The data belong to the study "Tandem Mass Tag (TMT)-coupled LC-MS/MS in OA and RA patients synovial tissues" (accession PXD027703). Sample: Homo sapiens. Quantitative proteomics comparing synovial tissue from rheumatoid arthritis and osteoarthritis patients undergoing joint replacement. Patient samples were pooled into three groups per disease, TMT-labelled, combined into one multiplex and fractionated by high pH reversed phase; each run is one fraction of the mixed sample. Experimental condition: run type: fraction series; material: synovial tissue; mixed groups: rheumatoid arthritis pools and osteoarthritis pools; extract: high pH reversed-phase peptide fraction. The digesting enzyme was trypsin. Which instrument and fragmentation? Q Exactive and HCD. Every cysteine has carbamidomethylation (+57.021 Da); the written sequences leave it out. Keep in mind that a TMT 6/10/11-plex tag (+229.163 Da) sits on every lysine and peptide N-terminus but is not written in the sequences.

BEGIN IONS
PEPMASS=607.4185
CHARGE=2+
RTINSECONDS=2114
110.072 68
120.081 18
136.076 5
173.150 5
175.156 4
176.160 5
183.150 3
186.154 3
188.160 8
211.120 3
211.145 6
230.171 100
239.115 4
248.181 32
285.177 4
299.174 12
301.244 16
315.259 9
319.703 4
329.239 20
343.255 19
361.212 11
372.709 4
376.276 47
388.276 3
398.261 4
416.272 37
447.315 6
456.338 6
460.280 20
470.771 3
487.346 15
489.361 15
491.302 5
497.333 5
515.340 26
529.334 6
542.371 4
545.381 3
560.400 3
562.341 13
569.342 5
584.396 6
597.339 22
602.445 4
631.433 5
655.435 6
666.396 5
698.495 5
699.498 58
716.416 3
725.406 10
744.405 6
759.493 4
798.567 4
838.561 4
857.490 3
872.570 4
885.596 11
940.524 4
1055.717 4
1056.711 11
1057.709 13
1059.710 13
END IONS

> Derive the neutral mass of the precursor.
Taking the proton mass 1.00728 off the m/z and then multiplying by 2 gives 1212.822 Da.

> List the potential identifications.
VSVPLLK, probability 0.99

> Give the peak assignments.
230.171 -> tag ion; 301.244 -> a1; 329.239 -> b1; 376.276 -> y1; 388.276 -> a2; 398.261 -> b2-H2O; 416.272 -> b2; 487.346 -> a3; 489.361 -> y2; 497.333 -> b3-H2O; 515.340 -> b3; 602.445 -> y3; 699.498 -> y4; 798.567 -> y5; 838.561 -> b6; 885.596 -> y6

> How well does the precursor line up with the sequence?
Since the calculated m/z is 607.4178, the error works out to +1.1 ppm.

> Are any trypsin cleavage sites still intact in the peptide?
No missed cleavages.

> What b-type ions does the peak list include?
b1, b2, b3 and b6.

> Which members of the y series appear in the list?
y1, y2, y3, y4, y5 and y6.